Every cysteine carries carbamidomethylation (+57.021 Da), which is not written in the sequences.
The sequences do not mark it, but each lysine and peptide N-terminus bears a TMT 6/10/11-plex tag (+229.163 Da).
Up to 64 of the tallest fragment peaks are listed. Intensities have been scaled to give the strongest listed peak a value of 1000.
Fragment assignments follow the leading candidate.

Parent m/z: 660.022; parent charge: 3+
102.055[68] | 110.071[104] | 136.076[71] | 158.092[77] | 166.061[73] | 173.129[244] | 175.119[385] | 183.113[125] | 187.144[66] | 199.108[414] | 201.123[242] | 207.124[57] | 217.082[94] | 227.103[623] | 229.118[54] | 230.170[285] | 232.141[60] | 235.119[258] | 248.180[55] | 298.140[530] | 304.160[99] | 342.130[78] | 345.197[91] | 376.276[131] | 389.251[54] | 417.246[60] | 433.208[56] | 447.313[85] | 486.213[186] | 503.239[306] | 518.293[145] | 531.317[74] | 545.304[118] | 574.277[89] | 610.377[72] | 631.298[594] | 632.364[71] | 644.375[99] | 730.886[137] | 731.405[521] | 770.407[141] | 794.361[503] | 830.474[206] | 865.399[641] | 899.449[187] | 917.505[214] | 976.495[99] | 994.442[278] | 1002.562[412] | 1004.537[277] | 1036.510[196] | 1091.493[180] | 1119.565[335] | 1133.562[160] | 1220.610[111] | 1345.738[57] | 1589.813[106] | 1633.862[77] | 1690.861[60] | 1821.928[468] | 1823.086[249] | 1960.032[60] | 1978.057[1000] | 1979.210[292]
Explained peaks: y1 = 175.119, y3 = 389.251, y4 = 518.293, y8 = 976.495, y12 = 1633.862, b1 = 345.197, b5 = 1002.562, b8 = 1345.738, b9++ = 730.886, b10 = 1589.813, b11 = 1690.861, y1-NH3 = 158.092, parent = 1978.057, imm E = 102.055, whole tag = 230.170
Hits:
1. DKQGDITEDETIR - 0.90
Modifications: only the fixed ones; Calculated monoisotopic mass: 1977.0420 Da; Matched intensity: 23%; Bonds covered: 7 of 12; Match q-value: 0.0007; From protein: Vacuolar protein-sorting-associated protein 36 (VPS36, Q86VN1); Residues: 204-216; Species: Homo sapiens; Order not fixed by the main ion series: K2-D5, I6-E8

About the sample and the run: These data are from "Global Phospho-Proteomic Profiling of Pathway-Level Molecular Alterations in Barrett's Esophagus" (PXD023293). The sample analysed here came from Homo sapiens. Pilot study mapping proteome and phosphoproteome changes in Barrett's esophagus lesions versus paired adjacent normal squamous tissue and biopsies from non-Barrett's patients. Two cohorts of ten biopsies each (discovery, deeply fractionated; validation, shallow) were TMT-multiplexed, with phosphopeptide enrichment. Recorded for this sample: material: esophageal biopsy; multiplexed: Barrett's esophagus, paired adjacent normal and non-Barrett's control biopsies. Proteins were proteolysed with trypsin. Run on Q Exactive HF-X. These are deconvoluted peaks, so an ion of higher charge, the precursor included, can appear at its 1+ m/z.